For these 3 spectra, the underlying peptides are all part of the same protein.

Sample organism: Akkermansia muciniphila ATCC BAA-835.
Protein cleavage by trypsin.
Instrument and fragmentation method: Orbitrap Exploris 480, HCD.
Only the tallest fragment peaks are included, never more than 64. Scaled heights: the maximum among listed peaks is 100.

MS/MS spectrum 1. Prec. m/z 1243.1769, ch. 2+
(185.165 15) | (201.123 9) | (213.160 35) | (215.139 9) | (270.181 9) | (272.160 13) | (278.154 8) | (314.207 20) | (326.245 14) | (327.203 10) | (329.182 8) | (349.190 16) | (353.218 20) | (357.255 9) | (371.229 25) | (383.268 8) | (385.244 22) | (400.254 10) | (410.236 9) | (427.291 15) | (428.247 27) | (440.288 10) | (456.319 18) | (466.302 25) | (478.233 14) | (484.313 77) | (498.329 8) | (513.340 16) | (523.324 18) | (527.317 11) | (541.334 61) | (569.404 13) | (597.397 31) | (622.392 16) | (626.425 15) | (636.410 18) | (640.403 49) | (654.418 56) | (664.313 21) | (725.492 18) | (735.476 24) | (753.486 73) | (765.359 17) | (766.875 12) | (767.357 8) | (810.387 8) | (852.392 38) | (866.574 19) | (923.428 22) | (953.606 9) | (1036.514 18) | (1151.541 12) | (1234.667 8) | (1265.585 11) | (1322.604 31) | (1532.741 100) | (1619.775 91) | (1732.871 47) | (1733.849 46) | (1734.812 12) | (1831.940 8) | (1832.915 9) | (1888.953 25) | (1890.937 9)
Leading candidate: IVITGIGVISPLGNDLASTWEAMK, very strong, 99%
Assigned peaks:
a2	185.165
IS internal	201.123
b2	213.160
IT internal	215.139
IGV internal	270.181
ITG internal	272.160
y2	278.154
VIT internal	314.207
b3	326.245
GIGV internal	327.203
TGIG internal	329.182
y3	349.190
VITG internal	371.229
IGVI internal	383.268
ITGI internal	385.244
b4	427.291
a5	456.319
b5-H2O	466.302
y4	478.233
b5	484.313
a6	569.404
b6	597.397
a7	626.425
b7-H2O	636.410
b7	654.418
y5	664.313
a8	725.492
b8-H2O	735.476
b8	753.486
y6	765.359
y14++	766.875
y15++	810.387
y7	852.392
b9	866.574
y8	923.428
b10	953.606
y9	1036.514
y10	1151.541
prec-NH3++	1234.667
y11	1265.585
y12	1322.604
y14	1532.741
y15	1619.775
y16	1732.871
y17	1831.940
y18	1888.953

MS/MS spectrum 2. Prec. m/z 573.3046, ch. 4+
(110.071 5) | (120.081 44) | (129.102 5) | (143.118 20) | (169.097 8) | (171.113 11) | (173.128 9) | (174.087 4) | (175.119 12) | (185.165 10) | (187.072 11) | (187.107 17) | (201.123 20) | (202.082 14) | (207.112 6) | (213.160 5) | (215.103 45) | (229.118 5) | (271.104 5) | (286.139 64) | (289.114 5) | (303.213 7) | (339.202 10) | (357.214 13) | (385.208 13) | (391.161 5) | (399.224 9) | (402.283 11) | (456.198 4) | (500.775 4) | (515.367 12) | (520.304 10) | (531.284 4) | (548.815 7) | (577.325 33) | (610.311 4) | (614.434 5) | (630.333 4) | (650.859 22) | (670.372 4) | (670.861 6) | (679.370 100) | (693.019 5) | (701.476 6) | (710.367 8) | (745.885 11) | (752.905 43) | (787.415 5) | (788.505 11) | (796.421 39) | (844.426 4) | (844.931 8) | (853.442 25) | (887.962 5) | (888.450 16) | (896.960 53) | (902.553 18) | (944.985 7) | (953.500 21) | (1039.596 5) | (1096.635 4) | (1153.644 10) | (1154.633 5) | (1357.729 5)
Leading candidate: VDAVLSNSFGFGGHNSSVIVKR, very strong, 99%
Assigned peaks:
immonium H	110.071
immonium F	120.081
AV-CO internal	143.118
AV internal	171.113
LS-CO internal	173.128
SN-CO internal	174.087
y1	175.119
VL-CO internal	185.165
DA internal	187.072
a2	187.107
LS internal	201.123
SN internal	202.082
VL internal	213.160
b2	215.103
SNS-H2O internal	271.104
b3	286.139
SNS internal	289.114
y2	303.213
a4	357.214
b4	385.208
DAVL internal	399.224
y3	402.283
y4	515.367
y9++	520.304
y15+++	531.284
y10++	548.815
y11++	577.325
y5	614.434
y12++	650.859
y13-H2O++	670.372
y13-NH3++	670.861
y13++	679.370
y14++	752.905
y15-H2O++	787.415
y7	788.505
y15++	796.421
y16-NH3++	844.931
y16++	853.442
y17-H2O++	887.962
y17-NH3++	888.450
y17++	896.960
y18-NH3++	944.985
y18++	953.500
y9	1039.596
y11	1153.644
y13	1357.729

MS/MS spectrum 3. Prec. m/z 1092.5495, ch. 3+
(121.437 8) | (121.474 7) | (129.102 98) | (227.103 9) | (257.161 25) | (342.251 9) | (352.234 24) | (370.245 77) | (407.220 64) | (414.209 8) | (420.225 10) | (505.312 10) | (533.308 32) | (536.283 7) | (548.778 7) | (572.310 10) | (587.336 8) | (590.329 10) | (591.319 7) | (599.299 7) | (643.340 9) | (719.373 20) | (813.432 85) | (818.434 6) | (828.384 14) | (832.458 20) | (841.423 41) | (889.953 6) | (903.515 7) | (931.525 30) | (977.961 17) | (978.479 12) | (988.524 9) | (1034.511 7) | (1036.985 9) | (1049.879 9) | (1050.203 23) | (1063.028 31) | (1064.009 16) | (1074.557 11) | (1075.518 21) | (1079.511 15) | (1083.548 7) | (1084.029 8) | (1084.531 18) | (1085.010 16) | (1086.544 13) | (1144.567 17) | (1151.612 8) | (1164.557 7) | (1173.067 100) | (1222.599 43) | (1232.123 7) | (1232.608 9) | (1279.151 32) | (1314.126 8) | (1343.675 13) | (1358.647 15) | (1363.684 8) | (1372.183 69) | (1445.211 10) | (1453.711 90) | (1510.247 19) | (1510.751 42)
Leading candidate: GAKIYGELVGYGISADAYHLTAPDPEGRGAAR, very strong, 99%
Assigned peaks:
PE internal	227.103
b3	257.161
a4	342.251
b4-H2O	352.234
b4	370.245
y8++	407.220
a5	505.312
b5	533.308
y11++	548.778
y6	587.336
b6	590.329
y12++	599.299
b7	719.373
y8	813.432
b8	832.458
y16++	841.423
b9	931.525
y19++	977.961
y20++	1034.511
y21++	1063.028
prec-H2O+++	1086.544
y22++	1144.567
b11	1151.612
y23-NH3++	1164.557
y23++	1173.067
y24++	1222.599
b24++	1232.123
y25++	1279.151
y26++	1343.675
y27++	1372.183
y28++	1453.711
y29++	1510.247
y29++ iso1	1510.751

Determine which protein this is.
3-oxoacyl-[acyl-carrier-protein] synthase 2 (Amuc_1327, B2UKM8).

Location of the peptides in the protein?
IVITGIGVISPLGNDLASTWEAMK (6-29), GAKIYGELVGYGISADAYHLTAPDPEGRGAAR (252-283), VDAVLSNSFGFGGHNSSVIVKR (392-413).

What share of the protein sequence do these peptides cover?
78 of its 415 residues (19%).